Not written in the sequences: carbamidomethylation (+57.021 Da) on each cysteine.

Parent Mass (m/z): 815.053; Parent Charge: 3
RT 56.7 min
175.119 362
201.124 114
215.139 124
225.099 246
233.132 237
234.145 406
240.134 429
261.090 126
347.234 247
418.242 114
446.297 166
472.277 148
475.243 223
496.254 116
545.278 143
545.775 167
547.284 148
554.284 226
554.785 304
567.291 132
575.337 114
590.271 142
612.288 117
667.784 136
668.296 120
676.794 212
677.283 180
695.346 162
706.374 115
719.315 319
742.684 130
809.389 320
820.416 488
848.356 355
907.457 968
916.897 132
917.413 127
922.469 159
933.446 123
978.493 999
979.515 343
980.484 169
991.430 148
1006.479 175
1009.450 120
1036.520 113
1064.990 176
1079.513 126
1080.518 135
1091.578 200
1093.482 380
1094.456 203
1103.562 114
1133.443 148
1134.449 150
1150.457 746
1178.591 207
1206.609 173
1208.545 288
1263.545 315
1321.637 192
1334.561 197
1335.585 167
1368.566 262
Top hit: EKSEM[+15.9949]KMEIDDLASNMEVISK, moderate, 65%; else EKSEMKM[+15.9949]EIDDLASNMEVISK, very low, 30%
The fragments leave the site open.
Precursor neutral mass: 2442.137 Da
Labelled peaks under the best match: 215.139 is y4-NH3(2+), 234.145 is y2, 240.134 is b2-H2O, 347.234 is y3, 446.297 is y4, 575.337 is y5, 667.784 is b11-H2O(2+), 676.794 is b11(2+), 706.374 is y6, 809.389 is parent-NH3(3+), 820.416 is y7, 907.457 is y8, 978.493 is y9, 991.430 is b8-H2O, 1009.450 is b8, 1091.578 is y10, 1206.609 is y11, 1321.637 is y12, 1334.561 is b11-H2O

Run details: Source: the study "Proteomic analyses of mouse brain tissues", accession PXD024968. Sampled organism(s): Mus musculus. The digest was prepared with trypsin. Mass spectrometer Q Exactive HF, fragmentation HCD.